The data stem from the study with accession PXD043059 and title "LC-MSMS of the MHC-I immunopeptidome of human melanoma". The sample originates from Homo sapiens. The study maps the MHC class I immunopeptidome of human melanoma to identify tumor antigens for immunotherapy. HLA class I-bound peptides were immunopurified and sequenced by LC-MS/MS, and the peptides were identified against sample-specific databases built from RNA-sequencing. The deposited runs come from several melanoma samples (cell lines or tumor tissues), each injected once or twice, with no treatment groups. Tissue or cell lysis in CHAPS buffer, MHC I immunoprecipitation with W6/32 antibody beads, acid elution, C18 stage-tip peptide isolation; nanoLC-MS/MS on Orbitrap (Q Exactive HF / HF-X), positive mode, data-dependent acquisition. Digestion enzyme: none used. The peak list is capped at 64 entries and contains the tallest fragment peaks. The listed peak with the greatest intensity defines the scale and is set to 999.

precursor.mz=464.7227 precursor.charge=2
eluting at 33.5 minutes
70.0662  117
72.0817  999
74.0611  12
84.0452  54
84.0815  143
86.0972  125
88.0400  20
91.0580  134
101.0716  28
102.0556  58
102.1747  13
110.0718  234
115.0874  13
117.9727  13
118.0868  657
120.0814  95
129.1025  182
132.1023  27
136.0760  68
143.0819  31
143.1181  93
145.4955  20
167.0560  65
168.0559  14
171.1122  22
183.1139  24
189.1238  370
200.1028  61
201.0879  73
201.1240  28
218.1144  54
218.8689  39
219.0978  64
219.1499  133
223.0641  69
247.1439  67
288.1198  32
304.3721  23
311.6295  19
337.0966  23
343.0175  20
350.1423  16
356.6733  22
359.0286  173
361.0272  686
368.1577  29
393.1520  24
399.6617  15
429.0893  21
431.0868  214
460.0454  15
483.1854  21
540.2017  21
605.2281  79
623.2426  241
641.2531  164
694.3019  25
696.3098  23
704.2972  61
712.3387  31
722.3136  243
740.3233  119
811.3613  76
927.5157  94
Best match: ETHDGTVAV (near certain)
Precursor mass error: +1.2 ppm | Explained intensity: 50% | Bond coverage: 6 of 8 | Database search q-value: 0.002 | Order not shown by the fragments: E1-H3
Ion assignments: 118.0868 y1 | 189.1238 y2 | 368.1577 b3 | 483.1854 b4 | 540.2017 b5 | 641.2531 b6 | 740.3233 b7 | 811.3613 b8 | 171.1122 y2-18 | 623.2426 b6-18 | 722.3136 b7-18 | 102.0556 a1 | 183.1139 internal-TV-18 | 201.1240 internal-TV | 72.0817 immonium V | 74.0611 immonium T | 84.0452 immonium E-18 | 88.0400 immonium D | 110.0718 immonium H